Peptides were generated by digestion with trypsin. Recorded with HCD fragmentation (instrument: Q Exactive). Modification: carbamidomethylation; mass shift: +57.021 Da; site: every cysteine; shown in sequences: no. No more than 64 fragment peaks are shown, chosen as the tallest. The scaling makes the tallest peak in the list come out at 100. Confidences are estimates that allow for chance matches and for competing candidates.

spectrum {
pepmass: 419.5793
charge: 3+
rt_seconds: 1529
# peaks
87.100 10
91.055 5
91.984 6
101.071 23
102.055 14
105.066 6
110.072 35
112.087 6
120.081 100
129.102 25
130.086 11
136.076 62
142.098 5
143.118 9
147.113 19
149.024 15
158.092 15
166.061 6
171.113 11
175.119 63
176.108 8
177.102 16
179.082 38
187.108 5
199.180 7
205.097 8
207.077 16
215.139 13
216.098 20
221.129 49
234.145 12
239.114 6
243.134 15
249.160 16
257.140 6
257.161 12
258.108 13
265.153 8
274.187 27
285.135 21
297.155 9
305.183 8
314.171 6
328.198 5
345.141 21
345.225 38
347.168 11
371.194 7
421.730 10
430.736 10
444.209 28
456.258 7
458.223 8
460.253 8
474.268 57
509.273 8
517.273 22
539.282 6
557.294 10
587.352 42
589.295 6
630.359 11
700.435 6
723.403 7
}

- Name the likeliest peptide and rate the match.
  1. VSQEIIIEAVR (prob. 0.99)

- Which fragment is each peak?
  175.119 = y1 +R | 274.187 = y2 +V | 345.225 = y3 +A | 474.268 = y4 +E | 587.352 = y5 +I | 700.435 = y6 +I | 187.108 = b2 +VS | 444.209 = b4 +QE | 557.294 = b5 +I | 158.092 = y1-NH3 | 257.161 = y2-NH3 | 328.198 = y3-NH3 | 456.258 = y4-H2O | 297.155 = b3-H2O | 539.282 = b5-H2O | 314.171 = int(IEA) | 345.141 = int(SQE) | 371.194 = int(QEI) | 458.223 = int(SQEI) | 101.071 = immonium Q | 102.055 = immonium E | 112.087 = immonium R-NH3